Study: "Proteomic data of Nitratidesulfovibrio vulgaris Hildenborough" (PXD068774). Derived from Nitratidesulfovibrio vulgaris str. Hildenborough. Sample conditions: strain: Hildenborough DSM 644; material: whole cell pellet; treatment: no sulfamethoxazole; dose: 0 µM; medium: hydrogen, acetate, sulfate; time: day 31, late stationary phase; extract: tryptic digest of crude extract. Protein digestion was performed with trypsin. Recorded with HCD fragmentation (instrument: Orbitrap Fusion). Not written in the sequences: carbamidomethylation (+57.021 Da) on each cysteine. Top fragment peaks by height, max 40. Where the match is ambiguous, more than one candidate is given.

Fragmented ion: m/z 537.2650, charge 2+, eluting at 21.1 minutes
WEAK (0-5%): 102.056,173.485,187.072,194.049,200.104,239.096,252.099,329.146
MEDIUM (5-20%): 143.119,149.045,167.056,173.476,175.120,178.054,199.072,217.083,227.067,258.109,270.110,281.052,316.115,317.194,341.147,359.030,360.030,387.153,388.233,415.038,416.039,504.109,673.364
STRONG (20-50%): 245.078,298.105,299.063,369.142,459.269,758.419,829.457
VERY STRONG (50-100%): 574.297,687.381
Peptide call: EDAALDAAAAR (firm, 99%)
Modified residues: none
Theoretical neutral mass: 1072.5149 Da
Mass error: +0.5 ppm
From protein: Cell division initiation protein DivIVA (divIVA, Q72CB0)
Location: 149-159
Measured neutral mass: 1072.515 Da
Stretches of unproven order: E1-D2
Assignments: 574.297 [y6]; 687.381 [y7]; 459.269 [y5]; 758.419 [y8]; 298.105 [b3-18]; 369.142 [b4-18]; 245.078 [b2]; 829.457 [y9]; 316.115 [b3]; 388.233 [y4]; 317.194 [y3]; 227.067 [b2-18]; 175.120 [y1]; 258.109 [int(DAA)]; 387.153 [b4]; 217.083 [a2]; 187.072 [int(DA)]; 329.146 [int(DAAA)]; 102.056 [a1]